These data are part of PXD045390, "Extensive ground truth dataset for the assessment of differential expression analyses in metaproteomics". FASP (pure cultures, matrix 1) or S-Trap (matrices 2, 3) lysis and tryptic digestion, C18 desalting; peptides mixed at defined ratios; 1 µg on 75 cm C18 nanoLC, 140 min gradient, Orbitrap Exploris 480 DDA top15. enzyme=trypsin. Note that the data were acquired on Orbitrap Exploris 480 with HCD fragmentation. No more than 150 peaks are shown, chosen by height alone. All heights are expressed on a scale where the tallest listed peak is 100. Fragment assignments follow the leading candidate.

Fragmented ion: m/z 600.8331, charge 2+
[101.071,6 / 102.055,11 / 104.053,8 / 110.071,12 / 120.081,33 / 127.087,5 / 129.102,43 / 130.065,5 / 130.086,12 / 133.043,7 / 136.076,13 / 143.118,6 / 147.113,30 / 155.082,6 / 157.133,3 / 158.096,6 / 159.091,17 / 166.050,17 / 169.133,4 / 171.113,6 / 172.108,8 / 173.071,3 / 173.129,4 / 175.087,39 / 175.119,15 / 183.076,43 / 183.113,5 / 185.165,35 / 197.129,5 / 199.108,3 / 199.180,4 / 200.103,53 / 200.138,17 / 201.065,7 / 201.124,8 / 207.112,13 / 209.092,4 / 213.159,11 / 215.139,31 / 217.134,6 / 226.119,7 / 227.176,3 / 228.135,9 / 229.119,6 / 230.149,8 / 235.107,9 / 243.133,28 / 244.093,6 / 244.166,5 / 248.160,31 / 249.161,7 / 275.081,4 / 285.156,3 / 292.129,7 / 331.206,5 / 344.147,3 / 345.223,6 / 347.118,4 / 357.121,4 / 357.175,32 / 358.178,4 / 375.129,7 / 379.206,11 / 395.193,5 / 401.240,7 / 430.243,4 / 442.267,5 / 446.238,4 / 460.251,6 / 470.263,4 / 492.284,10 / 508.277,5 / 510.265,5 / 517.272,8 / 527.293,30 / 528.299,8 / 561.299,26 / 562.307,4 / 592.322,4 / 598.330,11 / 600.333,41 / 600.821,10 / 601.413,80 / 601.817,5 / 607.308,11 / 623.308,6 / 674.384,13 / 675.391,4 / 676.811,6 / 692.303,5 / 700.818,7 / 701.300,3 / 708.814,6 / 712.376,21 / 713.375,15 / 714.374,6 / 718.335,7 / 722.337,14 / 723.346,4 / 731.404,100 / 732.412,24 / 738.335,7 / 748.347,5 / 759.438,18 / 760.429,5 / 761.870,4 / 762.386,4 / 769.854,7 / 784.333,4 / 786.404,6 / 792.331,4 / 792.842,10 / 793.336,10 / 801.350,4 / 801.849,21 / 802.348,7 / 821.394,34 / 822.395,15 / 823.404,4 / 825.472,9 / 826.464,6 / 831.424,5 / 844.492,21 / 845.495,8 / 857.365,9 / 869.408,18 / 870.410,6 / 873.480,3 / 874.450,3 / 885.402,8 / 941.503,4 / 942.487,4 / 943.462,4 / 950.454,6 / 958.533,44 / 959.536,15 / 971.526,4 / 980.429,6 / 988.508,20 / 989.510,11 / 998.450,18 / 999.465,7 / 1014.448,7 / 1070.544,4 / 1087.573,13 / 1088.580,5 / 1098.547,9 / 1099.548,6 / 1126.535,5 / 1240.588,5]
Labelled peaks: 102.055 is immonium E, 175.119 is y1, 215.139 is a2, 243.133 is b2, 285.156 is int. NLG, 345.223 is y3, 357.175 is b3, 358.178 is b3 isotope, 442.267 is a4, 460.251 is y4, 470.263 is b4, 561.299 is y5, 562.307 is y5 isotope, 592.322 is precursor-NH3(2+), 674.384 is y6, 675.391 is y6 isotope, 731.404 is y7, 732.412 is y7 isotope, 844.492 is y8, 845.495 is y8 isotope, 941.503 is y9-NH3, 958.533 is y9, 959.536 is y9 isotope, 1070.544 is y10-NH3, 1087.573 is y10, 1088.580 is y10 isotope
Peptide: LENLGLTDAVR
Conf.: 0.99
Also possible: n/a
Formula: C51H89N15O18
Bonds covered: 9 of 10
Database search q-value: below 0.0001
Measured neutral mass: 1199.652 Da